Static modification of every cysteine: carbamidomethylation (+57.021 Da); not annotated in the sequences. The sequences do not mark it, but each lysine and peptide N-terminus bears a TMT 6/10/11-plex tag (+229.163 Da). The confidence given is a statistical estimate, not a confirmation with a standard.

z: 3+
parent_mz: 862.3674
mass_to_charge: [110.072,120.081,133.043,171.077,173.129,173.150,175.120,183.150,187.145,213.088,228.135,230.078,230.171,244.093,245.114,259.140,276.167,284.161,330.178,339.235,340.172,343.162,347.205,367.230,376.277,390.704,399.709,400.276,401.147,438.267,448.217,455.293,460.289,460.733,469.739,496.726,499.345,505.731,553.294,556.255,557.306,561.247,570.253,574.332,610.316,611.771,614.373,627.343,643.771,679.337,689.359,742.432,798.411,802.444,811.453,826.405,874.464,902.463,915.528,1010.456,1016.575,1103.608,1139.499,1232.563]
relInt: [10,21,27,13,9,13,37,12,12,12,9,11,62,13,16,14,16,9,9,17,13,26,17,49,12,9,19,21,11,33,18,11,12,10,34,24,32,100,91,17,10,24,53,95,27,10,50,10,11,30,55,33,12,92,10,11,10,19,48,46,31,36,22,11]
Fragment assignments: 175.120 y1 +R; 276.167 y2 +T; 347.205 y3 +A; 460.289 y4 +L; 574.332 y5 +N; 689.359 y6 +D; 802.444 y7 +L; 915.528 y8 +I; 1016.575 y9 +T; 1103.608 y10 +S; 367.230 b1 +H; 438.267 b2 +A; 553.294 b3 +D; 610.316 b4 +G; 259.140 y2-17; 330.178 y3-17; 557.306 y5-17; 679.337 b5-98; 340.172 b5-98^2+; 826.405 b6-98; 339.235 a1; 228.135 internal-NL; 230.078 internal-DN; 244.093 internal-ADG; 343.162 internal-LDN; 110.072 H immonium; 120.081 F immonium; 230.171 tag ion
Candidate: HADGS[+79.9663]FS[+79.9663]DEM[+15.9949]STILDNLATR (probable)
PTMs: phosphorylation on S5, phosphorylation on S7 and oxidation on M10
Monoisotopic mass: 2584.0757 Da
Explained intensity: 54%
Bonds covered: 14 of 19
Protein match: Pro-glucagon (Gcg, P55095)
Taxon: Mus musculus
Measured neutral mass: 2584.080 Da
Order not shown by the fragments: S5-M10

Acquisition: The sample originates from Mus musculus. Islet proteins digested, TMT labeled, sequential TiO2 enrichment of phosphopeptides and formerly sialylated N-linked glycopeptides; LC-MS/MS on Orbitrap Fusion Lumos and Q Exactive HF. Conditions of this sample: strain: C57BL/6J; material: pancreatic islets.